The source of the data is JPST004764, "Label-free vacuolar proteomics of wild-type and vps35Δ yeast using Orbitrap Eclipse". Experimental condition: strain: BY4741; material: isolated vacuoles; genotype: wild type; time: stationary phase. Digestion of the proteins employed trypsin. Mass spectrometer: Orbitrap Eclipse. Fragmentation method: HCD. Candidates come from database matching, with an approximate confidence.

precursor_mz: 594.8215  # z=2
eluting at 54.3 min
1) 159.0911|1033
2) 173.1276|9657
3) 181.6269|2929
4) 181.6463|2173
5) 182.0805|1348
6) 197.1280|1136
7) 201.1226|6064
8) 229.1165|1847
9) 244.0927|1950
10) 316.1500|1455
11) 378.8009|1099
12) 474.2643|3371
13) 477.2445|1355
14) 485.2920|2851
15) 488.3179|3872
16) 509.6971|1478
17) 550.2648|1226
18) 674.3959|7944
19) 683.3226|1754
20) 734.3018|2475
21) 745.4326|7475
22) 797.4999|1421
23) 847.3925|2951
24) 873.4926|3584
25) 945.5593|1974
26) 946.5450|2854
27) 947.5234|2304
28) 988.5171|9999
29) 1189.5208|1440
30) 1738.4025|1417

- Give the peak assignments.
  988.5171 → y8
173.1276 → a2
674.3959 → y5
745.4326 → y6
201.1226 → b2
488.3179 → y4
873.4926 → y7
244.0927 → int(DQ)
229.1165 → int(LD)
316.1500 → b3
159.0911 → Imm-W

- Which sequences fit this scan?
  SLDQAWSLLR (prob. 0.99)

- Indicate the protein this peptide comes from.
  V-type proton ATPase subunit B (VMA2, P16140), residues 457 to 466.

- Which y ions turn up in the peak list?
  y4, y5, y6, y7 and y8.